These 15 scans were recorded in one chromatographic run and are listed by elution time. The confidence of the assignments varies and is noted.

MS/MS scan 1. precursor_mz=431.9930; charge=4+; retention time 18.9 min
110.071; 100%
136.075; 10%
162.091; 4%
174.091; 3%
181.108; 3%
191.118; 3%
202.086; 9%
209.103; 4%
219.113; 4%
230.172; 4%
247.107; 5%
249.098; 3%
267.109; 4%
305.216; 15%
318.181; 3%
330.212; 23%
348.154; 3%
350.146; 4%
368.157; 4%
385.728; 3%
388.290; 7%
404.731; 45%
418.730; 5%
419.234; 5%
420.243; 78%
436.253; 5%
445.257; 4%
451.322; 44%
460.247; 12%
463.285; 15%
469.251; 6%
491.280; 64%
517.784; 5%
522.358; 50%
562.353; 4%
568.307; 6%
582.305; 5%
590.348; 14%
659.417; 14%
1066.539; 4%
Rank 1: [TMTpro]-DAVTYT[Dehydrated]EHAK[TMTpro] (tentative, 40%); or [TMTpro]-DAVTYTE[Dehydrated]HAK[TMTpro] (speculative, 35%); or [TMTpro]-DAVT[Dehydrated]YTEHAK[TMTpro] (speculative, 10%)
The peaks do not settle the modification site.
Precursor neutral mass: 1723.943 Da
Peaks accounted for under the best match: 110.071 is H immonium, 136.075 is Y immonium, 181.108 is int(HA-CO), 209.103 is int(HA), 219.113 is int(YT[Dehydrated]-CO), 247.107 is int(YT[Dehydrated]), 249.098 is int(EH-H2O), 267.109 is int(EH), 305.216 is cleaved tag, 330.212 is y3^2, 348.154 is int(TYT[Dehydrated]), 350.146 is int(T[Dehydrated]EH), 385.728 is y4-H2O^2, 420.243 is b1, 436.253 is y5^2, 451.322 is y1, 463.285 is a2, 491.280 is b2, 517.784 is y6^2, 522.358 is y2, 562.353 is a3, 568.307 is y7^2, 590.348 is b3, 659.417 is y3, 1066.539 is b7

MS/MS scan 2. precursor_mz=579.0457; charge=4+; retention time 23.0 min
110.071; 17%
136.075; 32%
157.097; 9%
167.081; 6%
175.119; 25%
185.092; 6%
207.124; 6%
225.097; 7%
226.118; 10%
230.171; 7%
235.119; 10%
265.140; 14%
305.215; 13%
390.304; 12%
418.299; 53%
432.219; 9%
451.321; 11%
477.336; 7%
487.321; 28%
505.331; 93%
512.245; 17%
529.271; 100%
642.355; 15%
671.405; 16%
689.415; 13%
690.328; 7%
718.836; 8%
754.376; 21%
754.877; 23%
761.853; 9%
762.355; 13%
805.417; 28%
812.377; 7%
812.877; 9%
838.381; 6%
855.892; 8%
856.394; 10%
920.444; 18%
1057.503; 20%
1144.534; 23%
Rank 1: [TMTpro]-LSPSTSGPHSHDYLPQER as its M+1 isotope (firm, 99%)
Calculated mass: 2311.1518 Da
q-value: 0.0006
Precursor neutral mass: 2312.154 Da (M+1 peak)
Peaks accounted for: 110.071 is H immonium, 136.075 is Y immonium, 157.097 is int(SP-CO), 167.081 is int(SP-H2O), 175.119 is y1, 185.092 is int(SP), 207.124 is int(PH-CO), 225.097 is int(HS), 226.118 is int(PQ), 235.119 is int(PH), 265.140 is y4^2, 305.215 is cleaved tag, 390.304 is a1, 418.299 is b1, 432.219 is y3, 477.336 is a2, 487.321 is b2-H2O, 505.331 is b2, 512.245 is y4-NH3, 529.271 is y4, 642.355 is y5, 671.405 is b4-H2O, 689.415 is b4, 754.376 is b12^2, 754.877 is b12^2 iso1, 761.853 is y13^2, 762.355 is y13^2 iso1, 805.417 is y6, 812.377 is y14^2, 812.877 is y14^2 iso1, 855.892 is y15^2, 856.394 is y15^2 iso1, 920.444 is y7, 1057.503 is y8, 1144.534 is y9

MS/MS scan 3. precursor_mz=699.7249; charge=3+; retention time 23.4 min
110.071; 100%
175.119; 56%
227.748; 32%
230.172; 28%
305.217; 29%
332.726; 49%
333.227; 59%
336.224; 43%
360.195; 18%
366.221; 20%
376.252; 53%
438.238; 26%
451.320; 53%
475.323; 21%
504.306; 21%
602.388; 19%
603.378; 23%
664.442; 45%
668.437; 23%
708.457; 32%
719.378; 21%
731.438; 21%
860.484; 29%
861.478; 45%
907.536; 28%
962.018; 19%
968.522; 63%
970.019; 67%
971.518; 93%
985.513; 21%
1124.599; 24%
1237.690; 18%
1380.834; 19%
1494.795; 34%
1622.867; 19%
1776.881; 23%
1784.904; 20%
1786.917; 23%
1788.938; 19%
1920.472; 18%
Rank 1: [TMTpro]-AVQGAELSEAGN[Deamidated]GK[TMTpro]R as its M+1 isotope (good, 90%)
Calculated mass: 2095.1519 Da
Precursor neutral mass: 2096.153 Da (M+1 peak)
Peaks accounted for: 175.119 is y1, 305.217 is cleaved tag, 332.726 is y3^2, 333.227 is y3^2 iso1, 376.252 is b1, 475.323 is b2, 603.378 is b3, 664.442 is y3, 731.438 is b5, 860.484 is b6, 907.536 is y6

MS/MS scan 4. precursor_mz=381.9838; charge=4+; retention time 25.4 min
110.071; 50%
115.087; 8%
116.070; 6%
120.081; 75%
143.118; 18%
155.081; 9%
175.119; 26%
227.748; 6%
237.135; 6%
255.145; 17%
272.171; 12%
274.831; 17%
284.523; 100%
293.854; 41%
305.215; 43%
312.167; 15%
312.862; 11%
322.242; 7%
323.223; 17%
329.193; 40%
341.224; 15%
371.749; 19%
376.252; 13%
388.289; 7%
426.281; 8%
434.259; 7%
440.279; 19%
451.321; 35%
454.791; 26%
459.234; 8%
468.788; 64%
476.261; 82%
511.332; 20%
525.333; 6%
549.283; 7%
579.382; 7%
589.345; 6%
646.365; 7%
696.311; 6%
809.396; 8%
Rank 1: [TMTpro]-AIRPHGIFGPR (firm, 99%)
Calculated mass: 1523.9010 Da
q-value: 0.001
Precursor neutral mass: 1523.906 Da
Termini: one end was not made by the enzyme
Peaks accounted for: 110.071 is H immonium, 120.081 is F immonium, 155.081 is int(GP), 175.119 is y1, 255.145 is y2-NH3, 272.171 is y2, 293.854 is b5^3, 305.215 is cleaved tag, 312.167 is y3-NH3, 312.862 is b6^3, 323.223 is b3^2, 329.193 is y3, 371.749 is b4^2, 376.252 is b1, 440.279 is b5^2, 459.234 is y4-NH3, 468.788 is b6^2, 476.261 is y4, 525.333 is b7^2, 589.345 is y5, 646.365 is y6

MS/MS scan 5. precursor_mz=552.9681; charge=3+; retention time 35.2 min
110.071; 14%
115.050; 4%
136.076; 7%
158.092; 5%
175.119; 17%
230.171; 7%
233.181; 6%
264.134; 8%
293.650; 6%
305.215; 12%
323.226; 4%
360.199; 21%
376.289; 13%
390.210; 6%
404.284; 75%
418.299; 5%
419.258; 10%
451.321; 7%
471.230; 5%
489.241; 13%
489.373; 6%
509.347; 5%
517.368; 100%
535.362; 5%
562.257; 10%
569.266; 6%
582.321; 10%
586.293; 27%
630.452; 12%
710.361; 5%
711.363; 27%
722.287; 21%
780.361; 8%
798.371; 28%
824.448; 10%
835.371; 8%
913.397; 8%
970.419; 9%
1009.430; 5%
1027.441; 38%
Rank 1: [TMTpro]-VLIGGDET[Dehydrated]PEGQR (fair, 65%); or [TMTpro]-VLIGGDE[Dehydrated]TPEGQR (speculative, 25%)
The peaks do not settle the modification site.
Precursor neutral mass: 1655.882 Da
Peaks accounted for under the best match: 115.050 is int(GG), 158.092 is y1-NH3, 175.119 is y1, 293.650 is y5^2, 305.215 is cleaved tag, 360.199 is y3, 376.289 is a1, 404.284 is b1, 471.230 is y4-H2O, 489.241 is y4, 489.373 is a2, 517.368 is b2, 562.257 is y11-NH3^2, 569.266 is y5-NH3, 586.293 is y5, 630.452 is b3, 780.361 is y7-H2O, 798.371 is y7, 913.397 is y8, 970.419 is y9, 1009.430 is y10-H2O, 1027.441 is y10

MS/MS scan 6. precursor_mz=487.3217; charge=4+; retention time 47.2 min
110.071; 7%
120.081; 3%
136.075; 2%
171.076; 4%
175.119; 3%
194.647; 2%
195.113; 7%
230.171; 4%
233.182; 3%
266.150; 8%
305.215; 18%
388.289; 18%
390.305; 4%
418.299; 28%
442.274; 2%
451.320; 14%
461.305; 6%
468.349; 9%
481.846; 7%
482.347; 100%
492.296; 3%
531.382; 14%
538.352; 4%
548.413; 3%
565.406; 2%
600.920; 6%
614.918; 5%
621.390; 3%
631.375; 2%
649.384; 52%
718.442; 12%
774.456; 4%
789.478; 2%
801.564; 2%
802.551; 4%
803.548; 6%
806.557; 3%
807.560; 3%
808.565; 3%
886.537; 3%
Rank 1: [TMTpro]-LIK[TMTpro]PPAPT[Dehydrated]SK[TMTpro] (good, 85%)
Calculated mass: 1945.2546 Da
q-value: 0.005
Precursor neutral mass: 1945.258 Da
Peaks accounted for: 171.076 is int(T[Dehydrated]S), 195.113 is int(PP), 266.150 is int(PPA), 305.215 is cleaved tag, 390.305 is a1, 418.299 is b1, 451.320 is y1, 482.347 is b3^2, 492.296 is y7^2, 531.382 is b2, 538.352 is y2, 614.918 is b6^2, 621.390 is y3, 718.442 is y4, 789.478 is y5, 886.537 is y6

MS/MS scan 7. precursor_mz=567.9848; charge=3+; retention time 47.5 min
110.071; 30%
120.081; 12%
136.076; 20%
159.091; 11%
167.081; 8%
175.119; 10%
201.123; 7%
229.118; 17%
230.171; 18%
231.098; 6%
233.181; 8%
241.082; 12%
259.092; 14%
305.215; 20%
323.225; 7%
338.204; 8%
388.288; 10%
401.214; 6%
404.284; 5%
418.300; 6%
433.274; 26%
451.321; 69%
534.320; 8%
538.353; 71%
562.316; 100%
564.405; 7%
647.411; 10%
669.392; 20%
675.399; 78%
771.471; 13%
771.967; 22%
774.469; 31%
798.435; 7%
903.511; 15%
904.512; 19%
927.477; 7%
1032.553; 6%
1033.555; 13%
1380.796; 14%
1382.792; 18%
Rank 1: [TMTpro]-QEIVEEMSK[TMTpro] as its M+1 isotope (firm, 99%)
Calculated mass: 1699.9312 Da
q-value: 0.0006
Precursor neutral mass: 1700.933 Da (M+1 peak)
Peaks accounted for: 201.123 is int(VE-CO), 229.118 is int(VE), 231.098 is int(EE-CO), 241.082 is int(EE-H2O), 259.092 is int(EE), 305.215 is cleaved tag, 433.274 is b1, 451.321 is y1, 534.320 is a2, 538.353 is y2, 562.316 is b2, 647.411 is a3, 669.392 is y3, 675.399 is b3, 774.469 is b4, 798.435 is y4, 903.511 is b5, 904.512 is b5 iso1, 927.477 is y5, 1032.553 is b6, 1033.555 is b6 iso1

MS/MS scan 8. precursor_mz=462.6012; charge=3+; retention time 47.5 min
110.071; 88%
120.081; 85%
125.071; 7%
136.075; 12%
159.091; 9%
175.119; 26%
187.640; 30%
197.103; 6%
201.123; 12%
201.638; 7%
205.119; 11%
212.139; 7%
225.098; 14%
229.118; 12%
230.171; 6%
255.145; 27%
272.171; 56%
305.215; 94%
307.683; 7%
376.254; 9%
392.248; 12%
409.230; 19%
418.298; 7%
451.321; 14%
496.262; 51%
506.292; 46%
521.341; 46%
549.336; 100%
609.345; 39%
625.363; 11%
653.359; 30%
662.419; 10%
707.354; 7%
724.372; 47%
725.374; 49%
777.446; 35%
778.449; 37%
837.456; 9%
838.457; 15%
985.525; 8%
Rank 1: [TMTpro]-PFLDLSHPR (firm, 99%)
Calculated mass: 1384.7788 Da
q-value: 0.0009
Precursor neutral mass: 1384.782 Da
Peaks accounted for: 110.071 is H immonium, 120.081 is F immonium, 175.119 is y1, 197.103 is int(SH-CO), 201.123 is int(LS), 205.119 is y3^2, 225.098 is int(SH), 229.118 is int(LD), 255.145 is y2-NH3, 272.171 is y2, 305.215 is cleaved tag, 409.230 is y3, 496.262 is y4, 521.341 is a2, 549.336 is b2, 609.345 is y5, 662.419 is b3, 724.372 is y6, 777.446 is b4, 837.456 is y7

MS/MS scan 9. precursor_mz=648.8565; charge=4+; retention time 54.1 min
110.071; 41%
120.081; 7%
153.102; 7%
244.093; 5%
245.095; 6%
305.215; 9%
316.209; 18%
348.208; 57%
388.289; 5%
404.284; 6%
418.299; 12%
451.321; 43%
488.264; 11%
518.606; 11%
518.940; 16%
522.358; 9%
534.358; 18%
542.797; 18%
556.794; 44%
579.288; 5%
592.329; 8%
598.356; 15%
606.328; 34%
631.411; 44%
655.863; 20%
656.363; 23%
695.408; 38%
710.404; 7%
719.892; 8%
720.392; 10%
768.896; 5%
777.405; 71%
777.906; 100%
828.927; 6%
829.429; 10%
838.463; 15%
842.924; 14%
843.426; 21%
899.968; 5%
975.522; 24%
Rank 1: [TMTpro]-LYEQHHVVQDMLVPM[Oxidation]K[TMTpro] as its M+1 isotope (firm, 99%)
Calculated mass: 2590.3897 Da
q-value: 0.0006
Precursor neutral mass: 2591.397 Da (M+1 peak)
Peaks accounted for: 110.071 is H immonium, 244.093 is int(QD), 245.095 is int(PM[Oxidation]), 305.215 is cleaved tag, 316.209 is y3-CH4SO^2, 348.208 is y3^2, 418.299 is b1, 451.321 is y1, 488.264 is b5^2, 518.606 is b10^3, 518.940 is b10^3 iso1, 534.358 is y2-CH4SO, 556.794 is b6^2, 598.356 is y2, 606.328 is b7^2, 631.411 is y3-CH4SO, 655.863 is b8^2, 656.363 is b8^2 iso1, 695.408 is y3, 710.404 is b3, 719.892 is b9^2, 720.392 is b9^2 iso1, 768.896 is b10-NH3^2, 777.405 is b10^2, 777.906 is b10^2 iso1, 838.463 is b4, 842.924 is b11^2, 843.426 is b11^2 iso1, 975.522 is b5

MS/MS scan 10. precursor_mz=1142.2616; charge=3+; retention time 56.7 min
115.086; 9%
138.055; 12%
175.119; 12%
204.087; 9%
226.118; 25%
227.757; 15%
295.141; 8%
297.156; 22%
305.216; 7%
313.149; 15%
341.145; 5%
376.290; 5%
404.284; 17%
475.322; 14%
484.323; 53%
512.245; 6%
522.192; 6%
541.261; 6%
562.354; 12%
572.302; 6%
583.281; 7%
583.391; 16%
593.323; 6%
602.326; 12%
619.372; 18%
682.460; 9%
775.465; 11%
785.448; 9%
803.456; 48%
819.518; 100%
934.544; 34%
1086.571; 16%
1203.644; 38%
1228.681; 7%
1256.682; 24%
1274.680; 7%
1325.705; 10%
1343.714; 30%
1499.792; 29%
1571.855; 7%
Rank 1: [TMTpro]-VASGPSPGEGISPQSAQAPQAPGDN[Deamidated]HVVPVLR (firm, 99%)
Calculated mass: 3423.7707 Da
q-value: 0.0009
Precursor neutral mass: 3423.763 Da
Peaks accounted for: 175.119 is y1, 226.118 is int(PQ), 295.141 is int(SPQ-H2O), 297.156 is int(QAP), 305.216 is cleaved tag, 313.149 is int(SPQ), 341.145 is int(PGEG), 376.290 is a1, 404.284 is b1, 475.322 is b2, 484.323 is y4, 512.245 is int(PQSAQ), 522.192 is int(PGDN[Deamidated]H), 541.261 is int(PGEGIS), 562.354 is b3, 583.281 is int(PQSAQA), 583.391 is y5, 593.323 is y11-H2O^2, 602.326 is y11^2, 619.372 is b4, 682.460 is y6, 775.465 is a6, 785.448 is b6-H2O, 803.456 is b6, 819.518 is y7, 934.544 is y8, 1086.571 is b9, 1203.644 is y11, 1228.681 is a11, 1256.682 is b11, 1274.680 is y12, 1325.705 is b12-H2O, 1343.714 is b12, 1499.792 is y14

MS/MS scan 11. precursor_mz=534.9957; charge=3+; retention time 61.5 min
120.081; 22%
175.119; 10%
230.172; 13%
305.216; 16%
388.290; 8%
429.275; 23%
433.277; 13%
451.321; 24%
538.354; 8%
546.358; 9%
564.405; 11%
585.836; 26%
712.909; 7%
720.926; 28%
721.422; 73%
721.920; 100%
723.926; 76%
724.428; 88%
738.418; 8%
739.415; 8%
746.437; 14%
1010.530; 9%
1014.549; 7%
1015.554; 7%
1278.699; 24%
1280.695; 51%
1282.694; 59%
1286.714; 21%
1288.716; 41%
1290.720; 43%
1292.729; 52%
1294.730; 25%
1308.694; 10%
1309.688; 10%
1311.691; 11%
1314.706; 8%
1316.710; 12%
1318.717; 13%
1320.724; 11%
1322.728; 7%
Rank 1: unassigned
Precursor neutral mass: 1601.965 Da

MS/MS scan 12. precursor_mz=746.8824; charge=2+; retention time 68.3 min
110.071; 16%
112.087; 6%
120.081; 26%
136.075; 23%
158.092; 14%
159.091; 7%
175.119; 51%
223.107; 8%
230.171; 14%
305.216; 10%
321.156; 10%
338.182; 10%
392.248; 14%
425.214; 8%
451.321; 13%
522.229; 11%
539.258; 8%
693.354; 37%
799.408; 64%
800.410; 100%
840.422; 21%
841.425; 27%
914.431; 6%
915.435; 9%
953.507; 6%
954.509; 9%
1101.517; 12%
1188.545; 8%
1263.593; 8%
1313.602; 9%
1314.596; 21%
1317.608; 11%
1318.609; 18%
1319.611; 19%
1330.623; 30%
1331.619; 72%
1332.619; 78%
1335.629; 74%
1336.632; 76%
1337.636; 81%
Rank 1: [TMTpro]-SWDFLNSYR as its M+1 isotope (firm, 99%)
Calculated mass: 1490.7479 Da
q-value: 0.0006
Precursor neutral mass: 1491.750 Da (M+1 peak)
Peaks accounted for: 112.087 is R-NH3 immonium, 120.081 is F immonium, 136.075 is Y immonium, 158.092 is y1-NH3, 159.091 is W immonium, 175.119 is y1, 305.216 is cleaved tag, 321.156 is y2-NH3, 338.182 is y2, 392.248 is b1, 425.214 is y3, 522.229 is y4-NH3, 539.258 is y4, 693.354 is b3, 799.408 is y6, 800.410 is y6 iso1, 840.422 is b4, 841.425 is b4 iso1, 914.431 is y7, 915.435 is y7 iso1, 953.507 is b5, 954.509 is b5 iso1

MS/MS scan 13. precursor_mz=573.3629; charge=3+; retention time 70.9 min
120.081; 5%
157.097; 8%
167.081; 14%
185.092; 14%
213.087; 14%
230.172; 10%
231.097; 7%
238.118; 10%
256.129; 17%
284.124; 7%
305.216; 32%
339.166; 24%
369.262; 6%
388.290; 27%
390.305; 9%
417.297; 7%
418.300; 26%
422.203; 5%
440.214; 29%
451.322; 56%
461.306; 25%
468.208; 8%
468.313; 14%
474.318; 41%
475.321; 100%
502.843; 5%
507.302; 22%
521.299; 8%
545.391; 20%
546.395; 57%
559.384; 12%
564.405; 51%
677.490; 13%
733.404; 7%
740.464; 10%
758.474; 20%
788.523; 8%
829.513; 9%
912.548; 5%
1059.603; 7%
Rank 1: none found
Precursor neutral mass: 1717.067 Da

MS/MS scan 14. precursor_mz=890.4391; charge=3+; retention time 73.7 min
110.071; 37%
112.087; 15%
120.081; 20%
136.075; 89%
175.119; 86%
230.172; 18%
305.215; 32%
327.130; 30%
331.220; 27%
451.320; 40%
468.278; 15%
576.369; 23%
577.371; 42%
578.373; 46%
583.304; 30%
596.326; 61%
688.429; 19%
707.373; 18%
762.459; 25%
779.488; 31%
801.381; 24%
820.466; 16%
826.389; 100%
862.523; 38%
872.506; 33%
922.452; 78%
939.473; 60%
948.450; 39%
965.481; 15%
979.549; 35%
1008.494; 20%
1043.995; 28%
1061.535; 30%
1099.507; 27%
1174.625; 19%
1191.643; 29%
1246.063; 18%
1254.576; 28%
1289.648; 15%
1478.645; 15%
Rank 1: [TMTpro]-YDQDLC[Carbamidomethyl]YTDILFTEQERGV (tentative, 50%)
Precursor neutral mass: 2668.295 Da
Peaks accounted for: 112.087 is R-NH3 immonium, 120.081 is F immonium, 136.075 is Y immonium, 305.215 is cleaved tag, 468.278 is b1, 583.304 is b2, 596.326 is y10^2, 801.381 is y7-NH3, 826.389 is b4, 922.452 is y15^2, 939.473 is b5, 948.450 is y8-NH3, 965.481 is y8, 1043.995 is y17^2, 1061.535 is y9-NH3, 1099.507 is b6, 1174.625 is y10-NH3, 1191.643 is y10, 1289.648 is y11-NH3, 1478.645 is b9

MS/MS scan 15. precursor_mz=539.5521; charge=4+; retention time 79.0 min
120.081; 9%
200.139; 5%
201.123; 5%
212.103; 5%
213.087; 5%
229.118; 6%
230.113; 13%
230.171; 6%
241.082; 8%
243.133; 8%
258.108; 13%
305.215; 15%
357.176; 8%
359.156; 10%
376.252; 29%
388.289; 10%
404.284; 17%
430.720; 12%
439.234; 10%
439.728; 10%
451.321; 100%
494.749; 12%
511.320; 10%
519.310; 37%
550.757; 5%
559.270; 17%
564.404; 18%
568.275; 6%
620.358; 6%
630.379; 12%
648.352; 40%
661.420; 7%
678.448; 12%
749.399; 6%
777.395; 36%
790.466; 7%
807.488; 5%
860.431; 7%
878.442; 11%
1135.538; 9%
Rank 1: [TMTpro]-VDEETQEVLENLK[TMTpro] as its M+1 isotope (firm, 99%)
Calculated mass: 2153.1713 Da
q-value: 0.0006
Precursor neutral mass: 2154.179 Da (M+1 peak)
Peaks accounted for: 201.123 is int(EV-CO), 212.103 is int(TQ-H2O), 229.118 is int(EV), 230.113 is int(TQ), 243.133 is int(LE), 258.108 is int(QE), 305.215 is cleaved tag, 357.176 is int(QEV), 359.156 is int(ETQ), 404.284 is b1, 451.321 is y1, 519.310 is b2, 564.404 is y2, 620.358 is a3, 648.352 is b3, 661.420 is y3-NH3, 678.448 is y3, 749.399 is a4, 777.395 is b4, 790.466 is y4-NH3, 807.488 is y4, 860.431 is b5-H2O, 878.442 is b5, 1135.538 is b7

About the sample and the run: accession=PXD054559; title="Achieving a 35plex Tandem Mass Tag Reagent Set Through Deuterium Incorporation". Taxon: Homo sapiens. The study extends TMTpro isobaric tagging to a 35-plex set by adding deuterium-containing reporter variants, normalising non-deuterated and deuterated channels as separate sub-plexes joined by a bridge channel. The approach was applied to compare protein expression between human cell lines and to a cysteine chemoproteomics experiment for compounds binding Pin1 cysteine-113. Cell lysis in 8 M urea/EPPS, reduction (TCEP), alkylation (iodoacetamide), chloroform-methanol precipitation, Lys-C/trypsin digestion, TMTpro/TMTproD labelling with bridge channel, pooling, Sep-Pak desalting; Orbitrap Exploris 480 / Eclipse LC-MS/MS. Conditions of this sample: material: cells. Proteolysis was carried out with trypsin. Fragmentation = HCD.